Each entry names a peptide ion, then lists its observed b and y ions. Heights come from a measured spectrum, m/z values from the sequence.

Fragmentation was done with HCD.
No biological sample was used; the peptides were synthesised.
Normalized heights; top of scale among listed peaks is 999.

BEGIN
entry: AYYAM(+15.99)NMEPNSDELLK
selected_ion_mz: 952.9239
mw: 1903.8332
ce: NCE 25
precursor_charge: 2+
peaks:
147.113 ... 98 "y_1+"; 235.108 ... 117 "b_2+"; 260.197 ... 74 "y_2+"; 373.281 ... 50 "y_3+"; 398.171 ... 184 "b_3+"; 469.208 ... 131 "b_4+"; 502.324 ... 51 "y_4+"; 616.244 ... 72 "b_5+"; 617.350 ... 26 "y_5+"; 704.383 ... 29 "y_6+";
718.823 ... 111 "y_12++"; 730.286 ... 66 "b_6+"; 754.342 ... 199 "y_13++"; 818.425 ... 23 "y_7+"; 835.874 ... 375 "y_14++"; 861.327 ... 158 "b_7+"; 915.478 ... 999 "y_8+"; 917.405 ... 49 "y_15++"; 990.370 ... 177 "b_8+"; 1044.521 ... 469 "y_9+";
1175.561 ... 165 "y_10+"; 1289.604 ... 187 "y_11+"; 1436.640 ... 204 "y_12+"; 1507.677 ... 144 "y_13+"; 1670.740 ... 21 "y_14+"
END

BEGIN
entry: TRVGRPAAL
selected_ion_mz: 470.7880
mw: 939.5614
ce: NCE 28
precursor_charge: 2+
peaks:
132.102 ... 55 "y_1+"; 203.139 ... 61 "y_2+"; 258.156 ... 56 "b_2+"; 285.677 ... 56 "b_5++"; 357.224 ... 10 "b_3+"; 369.722 ... 27 "b_7++"; 371.229 ... 72 "y_4+"; 405.241 ... 56 "b_8++"; 414.246 ... 999 "b_4+"; 420.264 ... 48 "y_8++";
570.347 ... 44 "b_5+"; 584.352 ... 100 "y_6+"; 683.420 ... 254 "y_7+"
END

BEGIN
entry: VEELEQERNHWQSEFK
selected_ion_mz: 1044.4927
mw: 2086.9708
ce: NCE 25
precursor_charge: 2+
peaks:
294.181 ... 155 "y_2+"; 510.256 ... 359 "y_4+"; 638.314 ... 169 "y_5+"; 744.853 ... 170 "y_11++"; 789.868 ... 259 "b_12++"; 824.394 ... 268 "y_6+"; 857.389 ... 112 "b_7+"; 865.916 ... 233 "y_13++"; 897.906 ... 999 "b_14++"; 930.437 ... 308 "y_14++";
971.440 ... 897 "b_15++"; 1075.496 ... 116 "y_8+"; 1127.533 ... 143 "b_9+"; 1264.592 ... 262 "b_10+"; 1450.671 ... 330 "b_11+"; 1488.698 ... 108 "y_11+"; 1578.729 ... 200 "b_12+"
END

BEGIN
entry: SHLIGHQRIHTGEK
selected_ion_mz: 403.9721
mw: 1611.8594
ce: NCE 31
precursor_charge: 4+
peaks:
147.113 ... 281 "y_1+"; 167.092 ... 124 "y_3++"; 217.616 ... 46 "y_4++"; 225.098 ... 999 "b_2+"; 286.145 ... 41 "y_5++"; 323.177 ... 36 "b_6++"; 333.177 ... 157 "y_3+"; 338.182 ... 319 "b_3+"; 369.200 ... 167 "y_9+++"; 388.207 ... 176 "y_10+++";
393.888 ... 61 "b_10+++"; 420.738 ... 65 "y_7++"; 425.902 ... 146 "y_11+++"; 434.225 ... 228 "y_4+"; 446.578 ... 43 "b_12+++"; 463.597 ... 193 "y_12+++"; 465.257 ... 79 "b_8++"; 484.767 ... 311 "y_8++"; 489.592 ... 147 "b_13+++"; 508.288 ... 132 "b_5+";
509.283 ... 111 "y_13+++"; 553.297 ... 202 "y_9++"; 571.283 ... 49 "y_5+"; 581.807 ... 839 "y_10++"; 590.328 ... 98 "b_10++"; 638.349 ... 254 "y_11++"
END